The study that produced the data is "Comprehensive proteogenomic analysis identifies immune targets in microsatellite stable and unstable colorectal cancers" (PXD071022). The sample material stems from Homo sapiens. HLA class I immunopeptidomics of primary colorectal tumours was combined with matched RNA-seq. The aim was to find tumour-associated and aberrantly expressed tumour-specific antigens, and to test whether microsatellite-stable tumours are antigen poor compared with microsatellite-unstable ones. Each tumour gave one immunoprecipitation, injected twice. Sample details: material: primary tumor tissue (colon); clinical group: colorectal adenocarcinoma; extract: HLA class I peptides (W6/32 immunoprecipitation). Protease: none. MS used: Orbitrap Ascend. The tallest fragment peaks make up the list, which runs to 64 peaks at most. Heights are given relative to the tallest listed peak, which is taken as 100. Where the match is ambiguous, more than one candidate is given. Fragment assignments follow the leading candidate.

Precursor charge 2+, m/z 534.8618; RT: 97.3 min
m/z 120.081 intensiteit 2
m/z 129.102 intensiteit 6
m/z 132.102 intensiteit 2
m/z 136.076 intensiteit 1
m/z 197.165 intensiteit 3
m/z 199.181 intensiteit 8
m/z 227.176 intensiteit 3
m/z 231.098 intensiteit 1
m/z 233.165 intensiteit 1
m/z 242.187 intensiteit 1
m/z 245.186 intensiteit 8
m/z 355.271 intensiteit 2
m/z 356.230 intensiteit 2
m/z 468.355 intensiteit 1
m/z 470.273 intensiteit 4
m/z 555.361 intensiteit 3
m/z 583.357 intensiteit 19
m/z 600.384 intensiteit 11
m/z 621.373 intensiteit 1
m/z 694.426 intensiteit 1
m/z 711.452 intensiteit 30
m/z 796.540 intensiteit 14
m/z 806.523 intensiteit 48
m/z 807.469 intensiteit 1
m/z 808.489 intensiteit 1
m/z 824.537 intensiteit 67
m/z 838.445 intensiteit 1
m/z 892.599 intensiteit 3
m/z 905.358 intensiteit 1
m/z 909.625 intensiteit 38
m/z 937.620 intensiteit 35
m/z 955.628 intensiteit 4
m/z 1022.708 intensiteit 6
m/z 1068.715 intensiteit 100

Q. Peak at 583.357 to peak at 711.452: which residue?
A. The spacing of 128.095 matches lysine (K), whose residue mass is 128.095.

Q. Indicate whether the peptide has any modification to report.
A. Modifications to report: none.

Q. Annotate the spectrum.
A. 132.102 y(1); 227.176 y(2)-H2O; 242.187 internal-LK; 245.186 y(2); 355.271 internal-ILK; 356.230 b(6)++; 468.355 y(4)-H2O; 470.273 b(4); 555.361 a(5); 583.357 b(5); 694.426 b(6)-NH3; 711.452 b(6); 796.540 a(7); 806.523 b(7)-H2O; 824.537 b(7); 909.625 a(8); 937.620 b(8); 1068.715 parent

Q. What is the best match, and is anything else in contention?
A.
1. REAILKLIL, probability 0.99

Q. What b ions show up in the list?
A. b4, b5, b6, b7 and b8.